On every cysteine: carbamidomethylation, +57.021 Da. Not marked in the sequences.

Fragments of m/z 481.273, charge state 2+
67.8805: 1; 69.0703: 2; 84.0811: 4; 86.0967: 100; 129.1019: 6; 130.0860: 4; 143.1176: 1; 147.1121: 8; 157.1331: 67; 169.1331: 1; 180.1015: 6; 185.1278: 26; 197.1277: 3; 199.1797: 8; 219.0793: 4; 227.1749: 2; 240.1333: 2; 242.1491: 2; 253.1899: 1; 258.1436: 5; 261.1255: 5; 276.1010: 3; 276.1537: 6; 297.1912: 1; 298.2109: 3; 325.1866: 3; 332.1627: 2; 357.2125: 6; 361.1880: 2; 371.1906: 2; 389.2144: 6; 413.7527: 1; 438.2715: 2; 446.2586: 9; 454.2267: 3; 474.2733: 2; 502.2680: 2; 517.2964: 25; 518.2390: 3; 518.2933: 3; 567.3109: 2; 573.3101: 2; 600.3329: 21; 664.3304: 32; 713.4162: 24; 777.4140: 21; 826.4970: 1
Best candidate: ALIM[Oxidation]AGLEK (confident, 99%)
Formula: C42H76N10O13S | Intensity explained: 90% | Backbone bonds with an ion: 6 of 8 | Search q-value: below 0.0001 | Organism: Chlamydomonas reinhardtii | Measured neutral mass: 960.531 Da | Order not fixed by the main ion series: A1-L2, G6-L7
Interpreted peaks:
67.8805: 1 <?>; 69.0703: 2 <?>; 84.0811: 4 <immonium K-17>; 86.0967: 100 <immonium L/I>; 129.1019: 6 <y1-18>; 130.0860: 4 <y1-17>; 143.1176: 1 <?>; 147.1121: 8 <y1>; 157.1331: 67 <a2>; 169.1331: 1 <?>; 180.1015: 6 <?>; 185.1278: 26 <b2>; 197.1277: 3 <?>; 199.1797: 8 <int. LI-28>; 219.0793: 4 <int. M[Oxidation]A>; 227.1749: 2 <int. LI>; 240.1333: 2 <?>; 242.1491: 2 <int. AGL>; 253.1899: 1 <?>; 258.1436: 5 <y2-18>; 261.1255: 5 <int. IM[Oxidation]>; 276.1010: 3 <int. M[Oxidation]AG>; 276.1537: 6 <y2>; 297.1912: 1 <?>; 298.2109: 3 <b3>; 325.1866: 3 <?>; 332.1627: 2 <int. IM[Oxidation]A>; 357.2125: 6 <y7-64^2>; 361.1880: 2 <?>; 371.1906: 2 <int. AGLE>; 389.2144: 6 <y7^2>; 413.7527: 1 <?>; 438.2715: 2 <?>; 446.2586: 9 <y4>; 454.2267: 3 <?>; 474.2733: 2 <?>; 502.2680: 2 <?>; 517.2964: 25 <y5>; 518.2390: 3 <?>; 518.2933: 3 <?>; 567.3109: 2 <?>; 573.3101: 2 <?>; 600.3329: 21 <y6-64>; 664.3304: 32 <y6>; 713.4162: 24 <y7-64>; 777.4140: 21 <y7>; 826.4970: 1 <y8-64>

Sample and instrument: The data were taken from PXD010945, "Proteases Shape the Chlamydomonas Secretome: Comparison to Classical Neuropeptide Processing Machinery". Sampled organism(s): Chlamydomonas reinhardtii. Sample details: material: soluble secretome of mating gametes; extract: SDS-PAGE gel slice, tryptic digest. Digestion: trypsin. Instrument for these spectra: Orbitrap Fusion.